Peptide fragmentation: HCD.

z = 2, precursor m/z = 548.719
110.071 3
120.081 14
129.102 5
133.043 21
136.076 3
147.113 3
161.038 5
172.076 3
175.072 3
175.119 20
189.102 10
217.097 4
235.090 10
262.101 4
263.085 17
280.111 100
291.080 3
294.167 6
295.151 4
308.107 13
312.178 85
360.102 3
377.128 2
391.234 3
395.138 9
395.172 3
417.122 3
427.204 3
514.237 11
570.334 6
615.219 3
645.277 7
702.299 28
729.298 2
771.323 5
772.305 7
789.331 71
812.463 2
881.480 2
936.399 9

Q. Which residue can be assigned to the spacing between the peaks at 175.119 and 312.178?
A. The distance between the peaks is 137.059, which fits the residue mass of histidine (H), 137.059.

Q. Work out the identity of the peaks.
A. 175.12 is y1 | 312.18 is y2 | 427.20 is y3 | 514.24 is y4 | 645.28 is y5 | 702.30 is y6 | 789.33 is y7 | 395.17 is y7 2+ | 936.40 is y8 | 308.11 is b2 | 395.14 is b3 | 294.17 is y2-H2O | 295.15 is y2-NH3 | 771.32 is y7-H2O | 772.31 is y7-NH3 | 377.13 is b3-H2O | 133.04 is a1 | 280.11 is a2 | 110.07 is imm H | 120.08 is imm F

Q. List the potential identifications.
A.
#1 C[+57.0215]FSGMSDHR: 99%

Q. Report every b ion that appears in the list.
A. b2 and b3.

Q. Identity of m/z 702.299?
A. Ion: y6. m/z: 702.299. Corresponds to the last 6 residues (GMSDHR), charge 1+.

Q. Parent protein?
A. Heterogeneous nuclear ribonucleoprotein H (HNRNPH1, P31943), residues 267 to 275; the same sequence is also encoded elsewhere (other genes: 1).

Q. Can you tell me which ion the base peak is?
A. m/z 280.111 is identified as a2, representing the first 2 residues (CF), charge 1+, minus CO.